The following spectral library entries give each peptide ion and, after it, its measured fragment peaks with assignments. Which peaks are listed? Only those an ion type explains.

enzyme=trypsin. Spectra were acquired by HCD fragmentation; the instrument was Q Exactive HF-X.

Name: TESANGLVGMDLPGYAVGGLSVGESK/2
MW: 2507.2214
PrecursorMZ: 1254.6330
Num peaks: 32
231.100 88 b2
234.148 168 y2
285.159 103 int. NGL
420.214 395 y4
503.216 60 b5
519.285 120 y5
543.213 160 b6-NH3
560.235 58 b6
606.318 340 y6
645.326 111 a7
655.312 214 b7-H2O
656.301 184 b7-NH3
673.323 144 b7
754.382 158 b8-H2O
755.372 148 b8-NH3
772.394 148 b8
776.425 125 y8
833.446 639 y9
932.516 224 y10
1003.551 267 y11
1075.490 77 b11
1087.553 78 y23-NH3^2
1170.568 79 b12-H2O
1171.555 83 b12-NH3
1188.572 71 b12
1223.642 86 y13
1320.695 999 y14
1433.780 164 y15
1548.815 158 y16
1736.878 319 y18
1835.950 113 y19
1836.942 139 y19 isotope
Estimated probability: 99%